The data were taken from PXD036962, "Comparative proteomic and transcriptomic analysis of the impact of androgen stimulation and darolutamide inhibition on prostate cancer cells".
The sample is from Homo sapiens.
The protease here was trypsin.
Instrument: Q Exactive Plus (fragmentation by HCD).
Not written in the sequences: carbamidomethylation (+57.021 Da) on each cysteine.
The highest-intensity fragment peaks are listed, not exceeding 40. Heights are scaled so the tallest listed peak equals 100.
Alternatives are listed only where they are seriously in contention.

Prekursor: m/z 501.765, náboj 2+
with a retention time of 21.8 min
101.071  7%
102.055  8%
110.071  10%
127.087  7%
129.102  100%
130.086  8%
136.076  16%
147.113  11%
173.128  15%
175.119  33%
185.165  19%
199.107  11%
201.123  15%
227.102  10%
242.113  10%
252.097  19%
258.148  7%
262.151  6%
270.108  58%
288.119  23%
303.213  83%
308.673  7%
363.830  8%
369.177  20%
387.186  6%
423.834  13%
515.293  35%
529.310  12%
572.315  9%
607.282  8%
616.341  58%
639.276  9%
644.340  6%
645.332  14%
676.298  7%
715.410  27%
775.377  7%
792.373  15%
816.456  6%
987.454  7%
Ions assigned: 175.119 y(1); 303.213 y(2); 515.293 y(4); 258.148 y(4) 2+; 616.341 y(5); 308.673 y(5) 2+; 715.410 y(6); 816.456 y(7); 288.119 b(3); 387.186 b(4); 270.108 b(3)-H2O; 369.177 b(4)-H2O; 173.128 internal TV-CO; 199.107 internal TP; 201.123 internal TV
Rank 1: [Formyl]-GTTVTPDKR (85%)
Modified residues: formylation on the N-terminus
Chemical formula: C41H71N13O16
Backbone bonds with an ion: 6 of 8
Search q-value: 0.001
Protein: Proteasomal ubiquitin receptor ADRM1 (ADRM1, Q16186)
Taxon: Homo sapiens